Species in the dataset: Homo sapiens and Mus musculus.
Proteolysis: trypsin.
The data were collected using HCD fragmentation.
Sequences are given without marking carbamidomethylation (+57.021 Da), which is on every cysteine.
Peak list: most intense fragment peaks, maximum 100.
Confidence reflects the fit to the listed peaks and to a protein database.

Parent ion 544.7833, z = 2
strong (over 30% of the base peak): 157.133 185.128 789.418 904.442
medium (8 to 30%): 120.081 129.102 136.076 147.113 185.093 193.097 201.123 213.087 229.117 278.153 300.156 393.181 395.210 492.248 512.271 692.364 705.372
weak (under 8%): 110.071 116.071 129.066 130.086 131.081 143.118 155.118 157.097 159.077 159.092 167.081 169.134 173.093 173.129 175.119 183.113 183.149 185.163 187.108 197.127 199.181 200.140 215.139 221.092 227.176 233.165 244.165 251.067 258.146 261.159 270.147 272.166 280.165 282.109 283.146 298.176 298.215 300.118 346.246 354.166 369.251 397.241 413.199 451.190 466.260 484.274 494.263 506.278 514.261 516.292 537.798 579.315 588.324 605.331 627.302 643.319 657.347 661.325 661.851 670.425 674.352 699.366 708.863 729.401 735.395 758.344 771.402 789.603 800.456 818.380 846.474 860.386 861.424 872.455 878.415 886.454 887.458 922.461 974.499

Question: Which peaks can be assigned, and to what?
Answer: 147.113 [y1 +K] | 278.153 [y2 +M] | 393.181 [y3 +D] | 492.248 [y4 +V] | 605.331 [y5 +L] | 692.364 [y6 +S] | 789.418 [y7 +P] | 395.210 [y7²⁺] | 904.442 [y8 +D] | 185.128 [b2 +AI] | 300.156 [b3 +D] | 129.102 [y1-H2O] | 130.086 [y1-NH3] | 674.352 [y6-H2O] | 771.402 [y7-H2O] | 579.315 [b6-H2O] | 157.133 [a2] | 157.097 [internal PS-CO] | 167.081 [internal PS-H2O] | 173.129 [internal SL-CO] | 183.113 [internal SL-H2O] | 185.093 [internal PS] | 201.123 [internal SL] | 213.087 [internal DP] | 229.117 [internal ID] | 280.165 [internal PSL-H2O] | 282.109 [internal DPS-H2O] | 298.176 [internal PSL] | 300.118 [internal DPS] | 397.241 [internal PSLV] | 413.199 [internal IDPS] | 512.271 [internal PSLVD]

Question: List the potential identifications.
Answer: AIDPSLVDMK
Match confidence: 0.99

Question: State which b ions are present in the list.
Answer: b2 and b3.

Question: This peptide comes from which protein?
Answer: Calmin (CLMN, Q96JQ2, Homo sapiens), residues 227 to 236 (other genes whose proteins hold it: 1).